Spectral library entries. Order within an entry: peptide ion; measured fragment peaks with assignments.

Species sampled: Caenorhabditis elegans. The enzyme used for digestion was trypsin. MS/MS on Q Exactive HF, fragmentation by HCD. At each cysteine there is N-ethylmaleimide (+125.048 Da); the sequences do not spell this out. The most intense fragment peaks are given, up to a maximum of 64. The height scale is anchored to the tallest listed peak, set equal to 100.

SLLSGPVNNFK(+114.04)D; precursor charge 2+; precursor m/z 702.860
101.071   4
102.055   6
110.072   9
116.071   4
120.081   12 <Imm-F>
129.102   10
136.076   12
147.076   3
156.077   5
159.092   6
169.134   5 <internal PV-CO>
173.129   85 <a2>
185.092   4
187.108   3
197.129   5 <internal PV>
199.181   5 <internal LL-CO>
201.123   100 <b2>
205.097   4
211.144   4
213.087   4
213.160   5
215.139   7
227.175   5 <internal LL>
228.135   3
229.118   6
231.098   6
240.134   5 <internal LSG-H2O>
242.150   4
243.134   5
254.150   6 <internal GPV>
258.145   4 <internal LSG>
262.140   3
269.186   5
271.139   4
296.197   5 <b3-H2O>
302.150   37
311.171   4 <internal PVN>
314.207   19 <b3>
319.162   3
327.166   7
343.197   4
376.183   29 <y2>
383.230   3 <b4-H2O>
390.216   4 <internal FK(+114.04)>
401.241   6 <b4>
417.177   4
504.257   6 <internal NFK(+114.04)>
523.252   11 <y3>
572.285   4 <internal PVNNF>
618.299   5 <internal NNFK(+114.04)>
637.294   8 <y4>
699.309   5
716.338   5
751.337   10 <y5>
814.421   5 <internal PVNNFK(+114.04)>
871.442   6
941.445   3
947.459   17 <y7>
958.475   9
987.455   5 <y8-NH3>
1004.480   19 <y8>
1074.488   6 <y9-NH3>
1091.513   20 <y9>
1204.597   6 <y10>
Conf.: high

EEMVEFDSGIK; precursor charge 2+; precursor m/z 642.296
101.071   21
102.055   10 <a1>
104.053   21 <Imm-M>
110.072   12
120.081   39 <Imm-F>
129.102   11 <y1-H2O>
132.102   32
136.076   45
147.076   4
147.113   8 <y1>
155.082   6
157.134   7
166.086   5
169.097   4
173.092   6
183.076   5
184.073   7
185.128   11
187.108   5
197.129   5
201.087   14
201.123   6
203.121   8
203.139   9
211.144   4
212.103   5
213.087   4
216.098   4
217.118   13
229.118   8
231.098   15 <a2>
241.082   8 <b2-H2O>
242.150   4
251.103   9
254.150   5
259.092   20 <b2>
268.165   9
283.144   100
284.197   5
293.113   13
296.160   8
297.192   12
311.139   73
313.187   60
314.172   12
325.187   6
332.182   7
343.161   5
364.150   12
372.122   13 <b3-H2O>
404.251   10 <y4>
424.219   4
426.273   6
440.182   38
483.226   4
511.219   12
519.278   5 <y5>
580.277   4
666.346   12 <y6>
677.330   9
777.378   4 <y7-H2O>
795.389   26 <y7>
894.458   12 <y8>
1025.500   8 <y9>
Conf.: high

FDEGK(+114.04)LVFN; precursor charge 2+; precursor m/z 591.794
84.045   2 <Imm-E-H2O>
84.081   19
86.097   22 <Imm-L/I>
87.056   8 <Imm-N>
101.071   2
102.055   3 <Imm-E>
110.072   3
116.035   2 <y1-NH3>
116.071   3
120.081   100 <Imm-F>
129.102   5
133.061   60 <y1>
136.076   6
144.044   2
171.149   2
185.165   7 <internal LV-CO>
191.118   3
197.128   3
199.144   12
201.123   3
213.160   11 <internal LV>
217.097   9
219.149   6 <internal VF-CO>
229.118   2
231.098   4
235.108   20 <a2>
245.077   4 <internal DE>
247.144   7 <internal VF>
262.118   2 <y2-H2O>
263.103   38 <b2>
263.139   2
280.129   37 <y2>
295.165   4
298.212   14
318.145   2
327.202   3
356.229   2 <internal K(+114.04)L>
392.143   3 <b3>
411.197   3 <internal EGK(+114.04)-H2O>
413.251   4 <internal GK(+114.04)L>
429.073   2
429.208   3 <internal EGK(+114.04)>
455.297   3 <internal K(+114.04)LV>
466.193   3
512.319   7 <internal GK(+114.04)LV>
524.283   4
542.294   4 <internal EGK(+114.04)L>
544.237   2 <internal DEGK(+114.04)>
573.303   2
602.366   2 <internal K(+114.04)LVF>
623.350   4
641.361   6
657.322   2
659.386   2
691.305   6 <b5>
756.391   3
786.376   2 <b6-H2O>
788.428   2
789.420   2
790.372   2
804.388   8 <b6>
885.443   2 <b7-H2O>
903.458   11 <b7>
1050.521   2 <b8>
Conf.: high

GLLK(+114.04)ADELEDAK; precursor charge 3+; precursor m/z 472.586
102.055   4 <Imm-E>
114.092   39
115.050   3
116.071   12
129.102   15 <y1-H2O>
130.086   5 <y1-NH3>
131.118   3
133.086   6
141.102   3
143.118   77 <a2>
147.113   12 <y1>
155.070   5
171.113   18 <b2>
175.096   3
187.071   3 <internal AD>
195.087   4
195.123   2
214.118   3
218.150   26 <y2>
226.191   5
227.175   9 <internal LL>
228.160   6
244.202   5
245.077   5 <internal DE>
245.206   5
271.140   19
284.197   3 <b3>
288.155   3 <y5²⁺>
314.182   4 <internal K(+114.04)A>
316.114   3 <internal ADE>
323.215   3
324.201   3
333.177   10 <y3>
340.259   4
341.262   18
342.211   4
342.247   5
356.228   5 <internal LK(+114.04)>
358.162   3 <internal DEL>
358.289   8
427.266   2 <internal LK(+114.04)A>
429.209   4 <internal K(+114.04)AD>
436.300   6
437.283   7
444.209   6 <y4-H2O>
454.310   100
455.248   6
455.291   14
462.220   18 <y4>
501.742   4
509.756   4
538.267   4
542.293   3 <b9²⁺>
566.776   8 <y9²⁺>
575.304   14 <y5>
594.809   3
623.319   5 <y10²⁺>
623.822   6 <y10²⁺+i>
671.336   4
686.335   3 <y6-H2O>
704.346   8 <y6>
819.373   11 <y7>
841.439   2 <b7>
890.410   24 <y8>
Conf.: high